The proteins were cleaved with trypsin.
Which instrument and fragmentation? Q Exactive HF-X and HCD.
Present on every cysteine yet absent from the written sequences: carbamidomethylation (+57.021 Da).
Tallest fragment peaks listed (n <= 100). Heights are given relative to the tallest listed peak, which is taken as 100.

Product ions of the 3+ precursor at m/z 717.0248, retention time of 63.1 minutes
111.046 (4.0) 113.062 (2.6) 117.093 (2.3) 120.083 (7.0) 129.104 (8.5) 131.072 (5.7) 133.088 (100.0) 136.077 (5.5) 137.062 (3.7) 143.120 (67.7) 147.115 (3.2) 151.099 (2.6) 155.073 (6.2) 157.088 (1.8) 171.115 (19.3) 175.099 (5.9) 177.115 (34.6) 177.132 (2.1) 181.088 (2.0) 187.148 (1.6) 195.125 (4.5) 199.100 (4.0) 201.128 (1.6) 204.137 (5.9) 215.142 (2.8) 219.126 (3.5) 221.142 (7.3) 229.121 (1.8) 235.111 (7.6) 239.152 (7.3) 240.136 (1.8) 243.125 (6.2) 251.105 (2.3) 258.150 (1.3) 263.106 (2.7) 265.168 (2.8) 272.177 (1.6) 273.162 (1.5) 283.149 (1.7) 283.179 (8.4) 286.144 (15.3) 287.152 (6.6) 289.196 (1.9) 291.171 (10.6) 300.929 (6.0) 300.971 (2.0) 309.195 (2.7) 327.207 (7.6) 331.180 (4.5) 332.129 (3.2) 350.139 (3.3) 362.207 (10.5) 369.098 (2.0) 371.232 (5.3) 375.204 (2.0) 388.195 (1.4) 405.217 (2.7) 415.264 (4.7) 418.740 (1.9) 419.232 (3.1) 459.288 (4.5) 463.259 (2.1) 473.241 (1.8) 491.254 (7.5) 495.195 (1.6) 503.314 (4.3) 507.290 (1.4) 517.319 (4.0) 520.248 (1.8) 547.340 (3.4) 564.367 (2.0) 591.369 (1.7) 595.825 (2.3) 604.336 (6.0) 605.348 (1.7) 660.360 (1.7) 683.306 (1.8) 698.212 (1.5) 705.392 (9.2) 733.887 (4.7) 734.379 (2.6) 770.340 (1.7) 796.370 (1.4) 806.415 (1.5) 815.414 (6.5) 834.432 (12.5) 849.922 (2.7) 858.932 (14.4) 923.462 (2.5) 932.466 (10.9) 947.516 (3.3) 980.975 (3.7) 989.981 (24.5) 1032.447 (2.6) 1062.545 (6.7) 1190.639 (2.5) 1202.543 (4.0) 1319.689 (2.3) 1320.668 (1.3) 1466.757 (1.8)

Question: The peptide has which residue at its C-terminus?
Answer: K, that is, lysine.

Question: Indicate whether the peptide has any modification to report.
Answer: The answer is no.

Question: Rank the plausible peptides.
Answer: GIDFSYFEKDIETLEASGK (almost certain, 99%)

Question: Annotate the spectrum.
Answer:
120.08,imm(F)
129.10,y1-H2O
136.08,imm(Y)
143.12,a2
147.12,y1
171.12,b2
187.15,int(TL-CO)
201.13,int(ID-CO)
204.14,y2
215.14,int(TL)
229.12,int(ID)
235.11,int(FS)
251.11,int(SY)
258.15,a3
263.11,int(DF)
273.16,y3-H2O
286.14,b3
291.17,y3
332.13,int(DFS-H2O)
350.14,int(DFS)
362.21,y4
405.22,int(FEK)
473.24,y5-H2O
491.25,y5
520.25,b5
595.83,y11++
604.34,y6
683.31,b6
705.39,y7
733.89,y13++
806.42,y14-H2O++
815.41,y14++
834.43,y8
849.92,y15-H2O++
858.93,y15++
923.46,y16-H2O++
932.47,y16++
947.52,y9
980.98,y17-H2O++
989.98,y17++
1062.55,y10
1190.64,y11
1202.54,b10
1319.69,y12
1466.76,y13

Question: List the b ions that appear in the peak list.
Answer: b2, b3, b5, b6 and b10.

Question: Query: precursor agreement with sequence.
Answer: Calculation gives m/z 717.0160, hence an error of +12.2 ppm.

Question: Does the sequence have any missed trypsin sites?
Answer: 1, C-terminal to K9.